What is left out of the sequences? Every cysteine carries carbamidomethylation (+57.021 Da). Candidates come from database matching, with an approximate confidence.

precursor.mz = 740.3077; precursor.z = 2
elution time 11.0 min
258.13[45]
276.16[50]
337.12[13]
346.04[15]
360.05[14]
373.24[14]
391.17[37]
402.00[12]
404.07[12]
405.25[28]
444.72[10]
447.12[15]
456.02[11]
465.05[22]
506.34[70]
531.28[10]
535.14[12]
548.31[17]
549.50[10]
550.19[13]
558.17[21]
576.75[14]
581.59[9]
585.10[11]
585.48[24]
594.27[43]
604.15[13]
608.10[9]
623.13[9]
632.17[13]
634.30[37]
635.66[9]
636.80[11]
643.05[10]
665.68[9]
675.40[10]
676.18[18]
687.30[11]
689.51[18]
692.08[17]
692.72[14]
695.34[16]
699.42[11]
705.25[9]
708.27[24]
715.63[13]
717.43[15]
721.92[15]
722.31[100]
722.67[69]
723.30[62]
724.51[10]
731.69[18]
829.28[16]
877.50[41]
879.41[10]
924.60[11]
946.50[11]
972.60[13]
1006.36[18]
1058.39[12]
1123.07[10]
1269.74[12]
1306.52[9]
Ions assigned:
* 405.25 = y3
* 506.34 = y4
* 634.30 = y5
* 877.50 = y7
* 1006.36 = y8
* 346.04 = b3
* 717.43 = b6
* 585.10 = b5-H2O
* 829.28 = b7-NH3
* 1058.39 = b9-NH3
Putative peptide: ESEQENEQTTER
Match confidence: 0.99
Competing matches: nothing close
Formula: C56H90N18O29
Precursor mass error: -7.6 ppm
Bonds covered: 7 of 11
From protein: Cullin-4 (AB1Y20_006268, A0AB34J3N1)
Protein positions: 654-665
Neutral mass: 1478.601 Da

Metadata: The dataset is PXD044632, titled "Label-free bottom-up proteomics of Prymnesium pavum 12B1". The sample derives from Prymnesium parvum. The sample: strain: 12B1; material: lyophilized cell pellet; extract: tryptic peptides (urea/SDS lysate). The protease here was trypsin. Recorded with CID fragmentation (instrument: Orbitrap Fusion). The fragment scans are low resolution (about ±0.5 m/z).